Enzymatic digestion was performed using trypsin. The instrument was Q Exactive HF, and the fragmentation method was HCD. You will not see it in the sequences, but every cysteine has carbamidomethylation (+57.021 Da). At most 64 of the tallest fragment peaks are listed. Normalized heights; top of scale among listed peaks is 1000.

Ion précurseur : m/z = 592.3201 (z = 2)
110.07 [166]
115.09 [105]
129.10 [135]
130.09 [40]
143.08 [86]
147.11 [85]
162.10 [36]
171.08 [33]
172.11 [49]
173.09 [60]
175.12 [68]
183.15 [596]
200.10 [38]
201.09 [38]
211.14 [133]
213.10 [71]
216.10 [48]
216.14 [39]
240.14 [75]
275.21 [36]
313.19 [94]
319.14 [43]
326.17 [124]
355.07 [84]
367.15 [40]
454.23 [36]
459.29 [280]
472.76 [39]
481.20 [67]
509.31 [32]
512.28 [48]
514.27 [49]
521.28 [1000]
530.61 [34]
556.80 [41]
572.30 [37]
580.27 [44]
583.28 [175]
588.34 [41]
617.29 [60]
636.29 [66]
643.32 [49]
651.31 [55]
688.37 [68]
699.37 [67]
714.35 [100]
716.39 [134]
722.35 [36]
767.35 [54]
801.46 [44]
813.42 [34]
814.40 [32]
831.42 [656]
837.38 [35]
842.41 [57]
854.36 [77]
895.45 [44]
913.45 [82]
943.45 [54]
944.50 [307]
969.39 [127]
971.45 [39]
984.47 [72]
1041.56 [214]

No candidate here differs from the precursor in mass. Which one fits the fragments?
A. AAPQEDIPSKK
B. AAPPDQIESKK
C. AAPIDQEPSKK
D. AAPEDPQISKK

Chosen: C (AAPIDQEPSKK). Matches (b and y ions) = 10 for A, 10 for B, 13 for C and 9 for D.

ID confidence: 99%
Labelled peaks: 147.11 -> y1, 275.21 -> y2, 459.29 -> y4, 588.34 -> y5, 716.39 -> y6, 831.42 -> y7, 944.50 -> y8, 472.76 -> y8++, 1041.56 -> y9, 521.28 -> y9++, 556.80 -> y10++, 143.08 -> b2, 240.14 -> b3, 129.10 -> y1-H2O, 130.09 -> y1-NH3, 699.37 -> y6-NH3, 813.42 -> y7-H2O, 814.40 -> y7-NH3, 512.28 -> y9-H2O++, 115.09 -> a2, 183.15 -> internal PI-CO, 211.14 -> internal PI, 313.19 -> internal PSK, 326.17 -> internal PID, 454.23 -> internal PIDQ